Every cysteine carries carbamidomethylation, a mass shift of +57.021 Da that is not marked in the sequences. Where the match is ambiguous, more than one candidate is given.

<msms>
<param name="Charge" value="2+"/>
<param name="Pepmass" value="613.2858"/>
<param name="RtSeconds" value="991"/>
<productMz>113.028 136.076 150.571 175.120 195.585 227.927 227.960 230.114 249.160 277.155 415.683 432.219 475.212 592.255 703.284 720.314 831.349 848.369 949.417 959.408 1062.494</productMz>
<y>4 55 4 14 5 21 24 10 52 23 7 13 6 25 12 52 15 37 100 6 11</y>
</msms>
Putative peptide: YLTQQCGAQ[Deamidated]R
ID confidence: probable
Modified residues: deamidation on Q9 | Theoretical neutral mass: 1224.5557 Da | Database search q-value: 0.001 | Protein: Carboxymethylenebutenolidase homolog (Cmbl, G5B709) | Protein's organism: Heterocephalus glaber | Stretches of unproven order: G7-Q9
Ions assigned: 136.076 is imm. Y; 175.120 is y1; 230.114 is int TQ; 249.160 is a2; 277.155 is b2; 432.219 is y4; 475.212 is y8^2; 592.255 is y5; 703.284 is y6-NH3; 720.314 is y6; 831.349 is y7-NH3; 848.369 is y7; 949.417 is y8; 1062.494 is y9

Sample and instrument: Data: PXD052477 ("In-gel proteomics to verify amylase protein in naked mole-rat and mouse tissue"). Species in the dataset: Mus musculus and Heterocephalus glaber. The protein sample was treated with trypsin for digestion. Measured on Orbitrap Exploris 480 (HCD).